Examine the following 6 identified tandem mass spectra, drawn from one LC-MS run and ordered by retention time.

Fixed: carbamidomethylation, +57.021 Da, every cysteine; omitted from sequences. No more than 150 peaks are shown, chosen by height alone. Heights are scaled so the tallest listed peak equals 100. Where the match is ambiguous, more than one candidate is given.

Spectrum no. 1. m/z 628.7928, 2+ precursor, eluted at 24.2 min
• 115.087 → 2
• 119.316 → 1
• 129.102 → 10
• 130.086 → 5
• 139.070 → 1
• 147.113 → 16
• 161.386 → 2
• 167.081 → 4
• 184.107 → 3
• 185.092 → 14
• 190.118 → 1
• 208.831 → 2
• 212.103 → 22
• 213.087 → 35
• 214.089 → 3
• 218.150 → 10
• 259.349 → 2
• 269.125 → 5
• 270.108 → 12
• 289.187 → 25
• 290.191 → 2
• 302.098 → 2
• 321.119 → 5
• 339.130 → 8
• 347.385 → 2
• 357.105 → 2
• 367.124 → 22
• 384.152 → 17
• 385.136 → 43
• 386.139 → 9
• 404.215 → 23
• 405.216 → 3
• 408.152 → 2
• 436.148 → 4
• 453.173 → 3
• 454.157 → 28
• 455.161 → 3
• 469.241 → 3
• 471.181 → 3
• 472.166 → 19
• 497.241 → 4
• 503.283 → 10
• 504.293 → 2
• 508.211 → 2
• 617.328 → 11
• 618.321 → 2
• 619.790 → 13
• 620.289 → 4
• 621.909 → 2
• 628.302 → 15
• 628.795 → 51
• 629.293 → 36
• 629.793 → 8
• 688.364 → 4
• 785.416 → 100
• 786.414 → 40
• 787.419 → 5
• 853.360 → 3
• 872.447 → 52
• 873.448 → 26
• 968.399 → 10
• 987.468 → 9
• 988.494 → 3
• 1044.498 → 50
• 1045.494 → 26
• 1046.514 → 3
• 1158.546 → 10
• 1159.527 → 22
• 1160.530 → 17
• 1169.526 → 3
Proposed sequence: PN[Deamidated]GDSPANVDAAK
ID confidence: secure, 99%
Theoretical neutral mass: 1255.5681 Da; Precursor mass error: +2.4 ppm; Cleavages seen: 12 of 12; Protein: Ubiquitin-conjugating enzyme E2 G1 (UBE2G1, P62253); Residues: 131-143; Stretches of unproven order: none
Annotation: 147.11 = y1+ +K; 218.15 = y2+ +A; 289.19 = y3+ +A; 404.22 = y4+ +D; 503.28 = y5+ +V; 617.33 = y6+ +N; 688.36 = y7+ +A; 785.42 = y8+ +P; 872.45 = y9+ +S; 987.47 = y10+ +D; 1044.50 = y11+ +G; 1159.53 = y12+ +N[Deamidated]; 213.09 = b2+ +PN[Deamidated]; 270.11 = b3+ +G; 385.14 = b4+ +D; 472.17 = b5+ +S; 968.40 = b10+; 129.10 = y1-H2O+; 130.09 = y1-NH3+; 367.12 = b4-H2O+; 454.16 = b5-H2O+; 185.09 = a2+; 619.79 = parent-H2O++; 628.80 = parent++; 214.09 = b2+ 13C; 290.19 = y3+ 13C; 386.14 = b4+ 13C; 405.22 = y4+ 13C; 455.16 = b5-H2O+ 13C; 620.29 = parent-H2O++ 13C; 629.29 = parent++ 13C; 629.79 = parent++ 13C2; 786.41 = y8+ 13C; 787.42 = y8+ 13C2; 873.45 = y9+ 13C; 1045.49 = y11+ 13C; 1160.53 = y12+ 13C

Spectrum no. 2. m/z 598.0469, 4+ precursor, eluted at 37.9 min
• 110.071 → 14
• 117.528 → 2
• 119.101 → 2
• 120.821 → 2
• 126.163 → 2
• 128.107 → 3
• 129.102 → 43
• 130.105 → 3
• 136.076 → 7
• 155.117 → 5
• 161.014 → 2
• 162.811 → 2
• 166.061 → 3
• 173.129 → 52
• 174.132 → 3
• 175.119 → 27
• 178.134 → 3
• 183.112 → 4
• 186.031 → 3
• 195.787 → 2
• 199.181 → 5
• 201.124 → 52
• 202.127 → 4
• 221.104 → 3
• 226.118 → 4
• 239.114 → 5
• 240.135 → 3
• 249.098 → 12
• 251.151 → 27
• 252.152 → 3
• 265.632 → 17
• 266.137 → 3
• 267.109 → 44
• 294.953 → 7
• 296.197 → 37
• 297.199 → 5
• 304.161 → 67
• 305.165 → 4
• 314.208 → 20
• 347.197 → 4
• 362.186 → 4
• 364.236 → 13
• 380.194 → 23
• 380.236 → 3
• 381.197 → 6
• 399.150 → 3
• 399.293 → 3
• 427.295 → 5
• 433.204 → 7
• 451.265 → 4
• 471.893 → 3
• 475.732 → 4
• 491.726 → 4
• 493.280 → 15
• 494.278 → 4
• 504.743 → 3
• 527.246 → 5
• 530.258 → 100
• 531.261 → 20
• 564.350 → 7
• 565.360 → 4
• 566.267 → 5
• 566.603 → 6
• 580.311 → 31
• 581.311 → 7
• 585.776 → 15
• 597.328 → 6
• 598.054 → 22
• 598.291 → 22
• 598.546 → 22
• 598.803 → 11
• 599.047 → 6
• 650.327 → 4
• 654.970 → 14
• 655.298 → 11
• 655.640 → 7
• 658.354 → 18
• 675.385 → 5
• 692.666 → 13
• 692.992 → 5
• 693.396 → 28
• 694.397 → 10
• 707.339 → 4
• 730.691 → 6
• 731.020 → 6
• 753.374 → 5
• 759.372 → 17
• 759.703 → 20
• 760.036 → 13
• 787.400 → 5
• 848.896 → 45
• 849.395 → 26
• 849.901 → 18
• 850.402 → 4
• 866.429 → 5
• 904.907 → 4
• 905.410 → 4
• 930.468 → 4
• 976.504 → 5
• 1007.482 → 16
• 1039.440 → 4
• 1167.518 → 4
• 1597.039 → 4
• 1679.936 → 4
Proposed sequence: ISILHEPGEDKYGYEKPEER
ID confidence: secure, 99%
Theoretical neutral mass: 2388.1598 Da; Precursor mass error: -0.5 ppm; Cleavages seen: 16 of 19; Protein: Ubiquitin-conjugating enzyme E2 G1 (UBE2G1, P62253); Residues: 91-110; Stretches of unproven order: P7-E9, D10-K11
Annotation: 175.12 = y1+ +R; 304.16 = y2+ +E; 433.20 = y3+ +E; 530.26 = y4+ +P; 265.63 = y4++; 658.35 = y5+ +K; 787.40 = y6+ +E; 475.73 = y7++ +Y; 1007.48 = y8+ +G; 585.78 = y9++ +Y; 707.34 = y11++ +DK; 471.89 = y11+++; 848.90 = y14++ +PGE; 566.27 = y14+++; 654.97 = y16+++ +HE; 692.67 = y17+++ +L; 759.37 = y19+++ +SI; 201.12 = b2+ +IS; 314.21 = b3+ +I; 427.30 = b4+ +L; 564.35 = b5+ +H; 693.40 = b6+ +E; 347.20 = b6++; 976.50 = b9+ +PGE; 866.43 = b15++; 930.47 = b16++ +K; 904.91 = y15-NH3++; 183.11 = b2-H2O+; 296.20 = b3-H2O+; 675.39 = b6-H2O+; 173.13 = a2+; 239.11 = HE-CO internal; 249.10 = HE-H2O internal; 251.15 = LH internal; 267.11 = HE internal; 362.19 = LHE-H2O internal; 364.24 = ILH internal; 380.19 = LHE internal; 399.15 = PGED internal; 451.27 = SILH internal; 493.28 = ILHE internal; 527.25 = PGEDK internal; 110.07 = immonium H; 136.08 = immonium Y; 174.13 = a2+ 13C; 202.13 = b2+ 13C; 252.15 = LH internal 13C; 266.14 = y4++ 13C; 297.20 = b3-H2O+ 13C; 305.17 = y2+ 13C; 381.20 = LHE internal 13C; 531.26 = y4+ 13C; 566.60 = y14+++ 13C; 694.40 = b6+ 13C; 759.70 = y19+++ 13C; 760.04 = y19+++ 13C2; 849.40 = y14++ 13C; 849.90 = y14++ 13C2; 850.40 = y14++ 13C3; 905.41 = y15-NH3++ 13C

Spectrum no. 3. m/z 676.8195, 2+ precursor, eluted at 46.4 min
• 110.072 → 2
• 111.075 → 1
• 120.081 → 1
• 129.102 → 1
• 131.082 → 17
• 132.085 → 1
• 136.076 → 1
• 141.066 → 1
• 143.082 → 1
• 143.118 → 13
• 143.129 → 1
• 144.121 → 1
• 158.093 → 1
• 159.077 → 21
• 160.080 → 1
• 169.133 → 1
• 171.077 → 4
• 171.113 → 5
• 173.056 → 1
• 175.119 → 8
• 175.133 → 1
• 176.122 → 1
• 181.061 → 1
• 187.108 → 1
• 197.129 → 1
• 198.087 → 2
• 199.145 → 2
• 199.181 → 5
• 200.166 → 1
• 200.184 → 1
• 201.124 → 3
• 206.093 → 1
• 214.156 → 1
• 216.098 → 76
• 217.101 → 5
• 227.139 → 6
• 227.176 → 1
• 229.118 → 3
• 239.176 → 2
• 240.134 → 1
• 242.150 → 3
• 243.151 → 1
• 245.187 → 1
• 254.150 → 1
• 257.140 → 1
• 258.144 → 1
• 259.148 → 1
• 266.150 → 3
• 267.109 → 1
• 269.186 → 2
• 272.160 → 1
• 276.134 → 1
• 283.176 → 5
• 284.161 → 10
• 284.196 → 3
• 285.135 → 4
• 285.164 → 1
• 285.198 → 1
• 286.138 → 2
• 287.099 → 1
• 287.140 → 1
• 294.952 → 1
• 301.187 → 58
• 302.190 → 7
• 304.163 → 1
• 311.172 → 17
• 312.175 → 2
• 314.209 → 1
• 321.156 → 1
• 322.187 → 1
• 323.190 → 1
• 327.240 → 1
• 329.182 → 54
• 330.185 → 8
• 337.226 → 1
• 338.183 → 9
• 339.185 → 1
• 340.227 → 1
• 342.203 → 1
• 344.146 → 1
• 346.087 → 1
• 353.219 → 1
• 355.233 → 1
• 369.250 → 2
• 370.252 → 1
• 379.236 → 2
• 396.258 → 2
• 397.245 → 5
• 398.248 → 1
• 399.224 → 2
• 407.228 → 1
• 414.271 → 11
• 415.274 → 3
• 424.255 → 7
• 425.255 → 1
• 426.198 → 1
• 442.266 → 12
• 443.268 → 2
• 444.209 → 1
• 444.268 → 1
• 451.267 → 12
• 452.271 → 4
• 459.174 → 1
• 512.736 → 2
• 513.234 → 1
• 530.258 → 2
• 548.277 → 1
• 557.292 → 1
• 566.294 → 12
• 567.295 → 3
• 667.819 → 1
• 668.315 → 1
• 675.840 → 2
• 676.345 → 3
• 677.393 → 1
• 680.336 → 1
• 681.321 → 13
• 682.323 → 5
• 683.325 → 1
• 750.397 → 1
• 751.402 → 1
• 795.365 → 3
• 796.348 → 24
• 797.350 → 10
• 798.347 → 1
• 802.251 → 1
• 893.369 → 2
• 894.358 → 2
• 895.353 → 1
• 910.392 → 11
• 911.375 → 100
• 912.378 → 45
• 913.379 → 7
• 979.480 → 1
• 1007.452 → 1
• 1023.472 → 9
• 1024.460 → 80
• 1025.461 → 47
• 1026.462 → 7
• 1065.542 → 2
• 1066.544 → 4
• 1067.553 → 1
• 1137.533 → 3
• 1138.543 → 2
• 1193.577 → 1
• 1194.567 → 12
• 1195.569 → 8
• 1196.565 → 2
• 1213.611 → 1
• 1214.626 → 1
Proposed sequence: SAGLIDDN[Deamidated]DLYR
ID confidence: secure, 99%
Theoretical neutral mass: 1351.6256 Da; Precursor mass error: -0.8 ppm; Cleavages seen: 10 of 11; Protein: Ubiquitin-conjugating enzyme E2 G1 (UBE2G1, P62253); Residues: 26-37; Stretches of unproven order: S1-A2
Annotation: 175.12 = y1+ +R; 338.18 = y2+ +Y; 451.27 = y3+ +L; 566.29 = y4+ +D; 681.32 = y5+ +N[Deamidated]; 796.35 = y6+ +D; 911.38 = y7+ +D; 1024.46 = y8+ +I; 512.74 = y8++; 1137.53 = y9+ +L; 1194.57 = y10+ +G; 159.08 = b2+ +SA; 216.10 = b3+ +G; 329.18 = b4+ +L; 442.27 = b5+ +I; 557.29 = b6+ +D; 158.09 = y1-NH3+; 321.16 = y2-NH3+; 893.37 = y7-H2O+; 141.07 = b2-H2O+; 198.09 = b3-H2O+; 311.17 = b4-H2O+; 424.26 = b5-H2O+; 131.08 = a2+; 301.19 = a4+; 414.27 = a5+; 667.82 = parent-H2O++; 143.12 = GL-CO internal; 171.11 = GL internal; 199.18 = LI-CO internal; 201.12 = ID-CO internal; 227.18 = LI internal; 229.12 = ID internal; 242.15 = AGL internal; 284.20 = GLI internal; 342.20 = LID internal; 344.15 = IDD internal; 346.09 = DDN[Deamidated] internal; 355.23 = AGLI internal; 399.22 = GLID internal; 459.17 = IDDN[Deamidated] internal; 136.08 = immonium Y; 132.09 = a2+ 13C; 144.12 = GL-CO internal 13C; 160.08 = b2+ 13C; 176.12 = y1+ 13C; 200.18 = LI-CO internal 13C; 217.10 = b3+ 13C; 243.15 = AGL internal 13C; 285.20 = GLI internal 13C; 302.19 = a4+ 13C; 312.18 = b4-H2O+ 13C; 330.19 = b4+ 13C; 339.19 = y2+ 13C; 415.27 = a5+ 13C; 425.26 = b5-H2O+ 13C; 443.27 = b5+ 13C; 444.27 = b5+ 13C2; 452.27 = y3+ 13C; 513.23 = y8++ 13C; 567.30 = y4+ 13C; 668.32 = parent-H2O++ 13C; 682.32 = y5+ 13C; 683.33 = y5+ 13C2; 797.35 = y6+ 13C; 798.35 = y6+ 13C2; 912.38 = y7+ 13C; 913.38 = y7+ 13C2; 1025.46 = y8+ 13C; 1026.46 = y8+ 13C2; 1138.54 = y9+ 13C; 1195.57 = y10+ 13C; 1196.57 = y10+ 13C2

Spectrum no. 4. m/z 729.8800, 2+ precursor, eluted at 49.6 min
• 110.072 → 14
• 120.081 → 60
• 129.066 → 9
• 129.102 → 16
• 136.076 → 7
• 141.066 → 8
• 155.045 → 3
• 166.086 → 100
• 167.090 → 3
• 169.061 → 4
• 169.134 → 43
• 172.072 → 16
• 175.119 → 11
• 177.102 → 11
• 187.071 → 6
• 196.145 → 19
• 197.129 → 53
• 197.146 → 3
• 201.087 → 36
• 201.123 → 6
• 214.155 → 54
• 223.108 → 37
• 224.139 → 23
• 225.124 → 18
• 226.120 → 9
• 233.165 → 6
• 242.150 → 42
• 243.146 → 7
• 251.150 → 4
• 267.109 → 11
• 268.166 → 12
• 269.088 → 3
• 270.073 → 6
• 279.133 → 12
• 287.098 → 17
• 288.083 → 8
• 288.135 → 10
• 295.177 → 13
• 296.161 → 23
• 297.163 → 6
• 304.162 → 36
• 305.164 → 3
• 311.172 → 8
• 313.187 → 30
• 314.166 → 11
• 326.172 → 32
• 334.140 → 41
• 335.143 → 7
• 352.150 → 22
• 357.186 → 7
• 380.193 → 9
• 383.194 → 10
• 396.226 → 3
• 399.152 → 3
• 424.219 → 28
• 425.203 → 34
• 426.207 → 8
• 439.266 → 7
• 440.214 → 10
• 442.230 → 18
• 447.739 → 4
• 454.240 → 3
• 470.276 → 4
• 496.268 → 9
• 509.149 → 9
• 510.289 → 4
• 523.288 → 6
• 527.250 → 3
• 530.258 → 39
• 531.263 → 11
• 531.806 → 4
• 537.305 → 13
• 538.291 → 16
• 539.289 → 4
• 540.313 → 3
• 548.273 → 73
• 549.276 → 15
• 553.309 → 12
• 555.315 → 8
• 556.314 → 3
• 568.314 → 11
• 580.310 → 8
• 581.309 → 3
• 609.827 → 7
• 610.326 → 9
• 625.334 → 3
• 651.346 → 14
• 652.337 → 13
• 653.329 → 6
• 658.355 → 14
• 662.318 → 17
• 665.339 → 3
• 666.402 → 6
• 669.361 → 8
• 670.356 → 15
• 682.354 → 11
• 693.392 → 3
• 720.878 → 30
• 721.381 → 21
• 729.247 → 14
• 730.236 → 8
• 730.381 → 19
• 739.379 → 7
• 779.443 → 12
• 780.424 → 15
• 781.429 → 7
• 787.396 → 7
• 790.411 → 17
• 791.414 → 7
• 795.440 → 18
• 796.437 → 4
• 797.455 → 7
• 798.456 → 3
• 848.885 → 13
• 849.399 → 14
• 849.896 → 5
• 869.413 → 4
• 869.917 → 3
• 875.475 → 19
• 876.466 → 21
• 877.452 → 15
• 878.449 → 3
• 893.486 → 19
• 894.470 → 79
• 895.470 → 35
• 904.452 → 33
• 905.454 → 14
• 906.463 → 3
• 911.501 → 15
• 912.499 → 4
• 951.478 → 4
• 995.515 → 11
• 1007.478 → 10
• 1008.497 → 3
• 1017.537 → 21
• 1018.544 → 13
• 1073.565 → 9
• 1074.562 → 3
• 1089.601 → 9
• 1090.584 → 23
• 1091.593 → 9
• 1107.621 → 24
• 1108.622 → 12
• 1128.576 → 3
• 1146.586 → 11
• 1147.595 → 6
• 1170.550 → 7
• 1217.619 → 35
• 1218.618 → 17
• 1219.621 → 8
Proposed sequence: QLAELNKNPVEGF
ID confidence: secure, 99%
Theoretical neutral mass: 1457.7514 Da; Precursor mass error: -4.1 ppm; Cleavages seen: 10 of 12; Protein: Ubiquitin-conjugating enzyme E2 G1 (UBE2G1, P62253); Residues: 13-25; Stretches of unproven order: Q1-L2, P9-V10
Annotation: 166.09 = y1+ +F; 223.11 = y2+ +G; 352.15 = y3+ +E; 548.27 = y5+ +PV; 662.32 = y6+ +N; 790.41 = y7+ +K; 904.45 = y8+ +N; 1017.54 = y9+ +L; 1146.59 = y10+ +E; 1217.62 = y11+ +A; 242.15 = b2+ +QL; 313.19 = b3+ +A; 442.23 = b4+ +E; 555.32 = b5+ +L; 669.36 = b6+ +N; 797.46 = b7+ +K; 911.50 = b8+ +N; 1107.62 = b10+ +PV; 334.14 = y3-H2O+; 530.26 = y5-H2O+; 1128.58 = y10-H2O+; 224.14 = b2-H2O+; 225.12 = b2-NH3+; 295.18 = b3-H2O+; 296.16 = b3-NH3+; 424.22 = b4-H2O+; 425.20 = b4-NH3+; 537.31 = b5-H2O+; 538.29 = b5-NH3+; 651.35 = b6-H2O+; 652.34 = b6-NH3+; 779.44 = b7-H2O+; 780.42 = b7-NH3+; 893.49 = b8-H2O+; 894.47 = b8-NH3+; 447.74 = b8-NH3++; 496.27 = b9-NH3++; 1089.60 = b10-H2O+; 1090.58 = b10-NH3+; 609.83 = b11-H2O++; 610.33 = b11-NH3++; 214.16 = a2+; 720.88 = parent-H2O++; 169.06 = EG-H2O internal; 169.13 = PV-CO internal; 187.07 = EG internal; 197.13 = PV internal; 201.09 = AE internal; 243.15 = NK internal; 311.17 = NPV internal; 326.17 = PVE internal; 383.19 = PVEG internal; 439.27 = KNPV internal; 440.21 = NPVE internal; 454.24 = NKNP internal; 470.28 = LNKN internal; 120.08 = immonium F; 167.09 = y1+ 13C; 297.16 = b3-NH3+ 13C; 335.14 = y3-H2O+ 13C; 426.21 = b4-NH3+ 13C; 531.26 = y5-H2O+ 13C; 539.29 = b5-NH3+ 13C; 549.28 = y5+ 13C; 556.31 = b5+ 13C; 721.38 = parent-H2O++ 13C; 781.43 = b7-NH3+ 13C; 791.41 = y7+ 13C; 798.46 = b7+ 13C; 895.47 = b8-NH3+ 13C; 905.45 = y8+ 13C; 906.46 = y8+ 13C2; 912.50 = b8+ 13C; 1018.54 = y9+ 13C; 1091.59 = b10-NH3+ 13C; 1108.62 = b10+ 13C; 1147.60 = y10+ 13C; 1218.62 = y11+ 13C; 1219.62 = y11+ 13C2

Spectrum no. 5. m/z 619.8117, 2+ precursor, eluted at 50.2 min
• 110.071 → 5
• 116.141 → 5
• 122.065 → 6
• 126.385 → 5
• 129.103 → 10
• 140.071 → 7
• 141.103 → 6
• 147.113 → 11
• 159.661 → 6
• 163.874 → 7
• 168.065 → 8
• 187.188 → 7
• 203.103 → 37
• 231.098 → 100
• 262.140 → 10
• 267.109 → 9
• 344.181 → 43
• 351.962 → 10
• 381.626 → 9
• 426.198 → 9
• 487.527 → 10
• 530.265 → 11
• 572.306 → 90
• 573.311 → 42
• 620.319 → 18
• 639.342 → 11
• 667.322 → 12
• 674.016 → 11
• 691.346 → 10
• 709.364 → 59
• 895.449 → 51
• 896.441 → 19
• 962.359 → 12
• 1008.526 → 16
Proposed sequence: TEIWHPNVDK
ID confidence: secure, 99%
Theoretical neutral mass: 1237.6091 Da; Precursor mass error: -0.2 ppm; Cleavages seen: 6 of 9; Protein: Ubiquitin-conjugating enzyme E2 G1 (UBE2G1, P62253); Residues: 76-85; Stretches of unproven order: T1-E2, P6-V8
Annotation: 147.11 = y1+ +K; 262.14 = y2+ +D; 572.31 = y5+ +PNV; 709.36 = y6+ +H; 895.45 = y7+ +W; 1008.53 = y8+ +I; 231.10 = b2+ +TE; 344.18 = b3+ +I; 530.27 = b4+ +W; 667.32 = b5+ +H; 129.10 = y1-H2O+; 691.35 = y6-H2O+; 203.10 = a2+; 426.20 = PNVD internal; 110.07 = immonium H; 573.31 = y5+ 13C

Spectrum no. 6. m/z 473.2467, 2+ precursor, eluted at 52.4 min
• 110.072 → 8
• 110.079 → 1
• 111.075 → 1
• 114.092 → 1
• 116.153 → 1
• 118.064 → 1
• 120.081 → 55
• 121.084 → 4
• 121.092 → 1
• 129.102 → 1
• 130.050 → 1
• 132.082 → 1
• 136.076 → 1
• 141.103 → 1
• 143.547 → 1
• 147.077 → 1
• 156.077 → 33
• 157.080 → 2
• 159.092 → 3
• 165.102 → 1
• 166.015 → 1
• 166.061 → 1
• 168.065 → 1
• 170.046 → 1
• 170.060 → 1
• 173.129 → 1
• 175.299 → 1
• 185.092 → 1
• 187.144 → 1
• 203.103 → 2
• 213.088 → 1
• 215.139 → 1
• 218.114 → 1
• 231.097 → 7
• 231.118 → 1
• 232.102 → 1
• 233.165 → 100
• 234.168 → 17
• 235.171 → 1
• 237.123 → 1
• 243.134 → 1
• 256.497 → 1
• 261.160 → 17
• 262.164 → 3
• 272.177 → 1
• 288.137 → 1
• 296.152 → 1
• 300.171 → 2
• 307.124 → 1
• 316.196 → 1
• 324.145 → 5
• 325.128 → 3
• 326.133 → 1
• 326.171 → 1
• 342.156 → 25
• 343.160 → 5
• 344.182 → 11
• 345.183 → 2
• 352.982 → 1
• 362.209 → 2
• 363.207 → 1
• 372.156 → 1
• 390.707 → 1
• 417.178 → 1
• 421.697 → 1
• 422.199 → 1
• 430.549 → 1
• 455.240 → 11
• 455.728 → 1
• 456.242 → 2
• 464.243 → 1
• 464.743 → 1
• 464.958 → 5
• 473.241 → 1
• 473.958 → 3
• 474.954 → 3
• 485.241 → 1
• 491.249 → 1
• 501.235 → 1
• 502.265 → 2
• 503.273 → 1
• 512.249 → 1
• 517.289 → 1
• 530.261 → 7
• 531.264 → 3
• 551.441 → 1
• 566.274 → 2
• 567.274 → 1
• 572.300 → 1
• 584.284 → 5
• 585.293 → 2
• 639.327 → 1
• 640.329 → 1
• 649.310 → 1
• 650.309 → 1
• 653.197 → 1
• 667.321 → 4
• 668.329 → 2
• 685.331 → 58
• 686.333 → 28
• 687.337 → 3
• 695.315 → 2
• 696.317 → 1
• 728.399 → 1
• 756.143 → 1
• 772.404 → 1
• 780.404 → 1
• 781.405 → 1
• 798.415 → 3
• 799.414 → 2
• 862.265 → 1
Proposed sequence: FITEIWH
ID confidence: secure, 99%
Theoretical neutral mass: 944.4756 Da; Precursor mass error: +3.4 ppm; Cleavages seen: 6 of 6; Protein: Ubiquitin-conjugating enzyme E2 G1 (UBE2G1, P62253); Residues: 74-80; Stretches of unproven order: none
Annotation: 156.08 = y1+ +H; 342.16 = y2+ +W; 455.24 = y3+ +I; 584.28 = y4+ +E; 685.33 = y5+ +T; 798.42 = y6+ +I; 261.16 = b2+ +FI; 362.21 = b3+ +T; 491.25 = b4+ +E; 324.15 = y2-H2O+; 566.27 = y4-H2O+; 667.32 = y5-H2O+; 780.40 = y6-H2O+; 390.71 = y6-H2O++; 772.40 = b6-H2O+; 233.17 = a2+; 464.24 = parent-H2O++; 187.14 = IT-CO internal; 203.10 = TE-CO internal; 213.09 = TE-H2O internal; 215.14 = IT internal; 231.10 = TE internal; 243.13 = EI internal; 272.18 = IW-CO internal; 300.17 = IW internal; 326.17 = ITE-H2O internal; 344.18 = ITE internal; 530.26 = TEIW internal; 110.07 = immonium H; 120.08 = immonium F; 159.09 = immonium W; 111.08 = immonium H 13C; 121.08 = immonium F 13C; 157.08 = y1+ 13C; 232.10 = TE internal 13C; 234.17 = a2+ 13C; 235.17 = a2+ 13C2; 262.16 = b2+ 13C; 343.16 = y2+ 13C; 345.18 = ITE internal 13C; 456.24 = y3+ 13C; 464.74 = parent-H2O++ 13C; 531.26 = TEIW internal 13C; 567.27 = y4-H2O+ 13C; 585.29 = y4+ 13C; 668.33 = y5-H2O+ 13C; 686.33 = y5+ 13C; 687.34 = y5+ 13C2; 781.41 = y6-H2O+ 13C; 799.41 = y6+ 13C

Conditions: Organism: Homo sapiens. The fragments were produced by HCD.